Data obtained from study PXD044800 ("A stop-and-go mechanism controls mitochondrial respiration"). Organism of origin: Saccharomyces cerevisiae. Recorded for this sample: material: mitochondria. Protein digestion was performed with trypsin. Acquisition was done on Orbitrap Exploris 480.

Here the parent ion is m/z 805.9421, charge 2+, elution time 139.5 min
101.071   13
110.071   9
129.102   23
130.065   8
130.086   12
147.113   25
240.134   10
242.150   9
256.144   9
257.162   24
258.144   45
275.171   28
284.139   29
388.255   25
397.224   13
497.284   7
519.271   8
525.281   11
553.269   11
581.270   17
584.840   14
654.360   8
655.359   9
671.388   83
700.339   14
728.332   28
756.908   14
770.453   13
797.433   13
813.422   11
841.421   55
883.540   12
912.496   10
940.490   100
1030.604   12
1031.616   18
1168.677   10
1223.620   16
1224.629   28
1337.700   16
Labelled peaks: y1 = 147.113, y2 = 275.171, y3 = 388.255, y5 = 671.388, y6 = 770.453, y7 = 883.540, y8 = 1030.604, b6 = 581.270, b7 = 728.332, b8 = 841.421, b9 = 940.490, b10^2 = 519.271, b11 = 1223.620, y1-NH3 = 130.086, y2-H2O = 257.162, y5-NH3 = 654.360, a2 = 129.102, a3 = 258.144, a6 = 553.269, a7 = 700.339, a8 = 813.422, a9 = 912.496, int(LQ) = 242.150, int(PW-CO) = 256.144, int(PW) = 284.139, int(PWL) = 397.224, int(HFLV) = 497.284, int(PWLQ) = 525.281, Imm-Q = 101.071, Imm-H = 110.071
ID: VGEGTHFLVPWLQK
Probability: 90%
Elemental formula: C77H115N19O19
Calculated monoisotopic mass: 1609.8617 Da
Measured neutral mass: 1609.870 Da
Specificity: one end was not made by the enzyme